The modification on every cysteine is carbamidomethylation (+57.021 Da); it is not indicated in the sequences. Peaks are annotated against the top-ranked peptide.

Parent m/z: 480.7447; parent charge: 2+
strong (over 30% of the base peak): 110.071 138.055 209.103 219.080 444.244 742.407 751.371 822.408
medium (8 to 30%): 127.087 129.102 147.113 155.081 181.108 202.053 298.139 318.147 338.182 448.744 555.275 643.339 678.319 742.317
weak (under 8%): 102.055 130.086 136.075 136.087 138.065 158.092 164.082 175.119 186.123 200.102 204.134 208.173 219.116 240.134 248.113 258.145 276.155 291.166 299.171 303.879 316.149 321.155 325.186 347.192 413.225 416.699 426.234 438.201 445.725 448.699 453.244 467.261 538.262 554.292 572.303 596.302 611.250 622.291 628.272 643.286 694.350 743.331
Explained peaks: 147.11 [y1+]; 276.16 [y2+]; 347.19 [y3+]; 444.24 [y4+]; 572.30 [y5+]; 643.34 [y6+]; 742.41 [y7+]; 219.08 [b2+]; 318.15 [b3+]; 129.10 [y1-H2O+]; 130.09 [y1-NH3+]; 258.15 [y2-H2O+]; 426.23 [y4-H2O+]; 554.29 [y5-H2O+]; 555.28 [y5-NH3+]; 155.08 [b2-CH4SO+]; 325.19 [b4-CH4SO+]; 453.24 [b5-CH4SO+]; 448.74 [parent-CH4SO++]; 298.14 [int PAE]; 299.17 [int VAQ]; 102.06 [immonium E]
Candidates, best first: {"AM(ox)VAQPAEK": "confident, 99%"}
Modifications: oxidation on M2
Chemical formula: C40H69N11O14S
Theoretical neutral mass: 959.4746 Da
Mass error: +0.2 ppm
Explained intensity: 39%
Bond coverage: 7 of 8
Protein's organism: Homo sapiens
Measured neutral mass: 959.475 Da
Order not shown by the fragments: A1-M2

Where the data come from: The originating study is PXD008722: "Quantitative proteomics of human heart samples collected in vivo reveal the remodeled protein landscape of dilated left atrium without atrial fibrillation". In terms of species, the sample is from Homo sapiens. Sample conditions: material: right atrium biopsy; clinical group: mitral valve regurgitation; fraction: 12. The digesting enzyme was trypsin. Instrument: Q Exactive (fragmentation by HCD).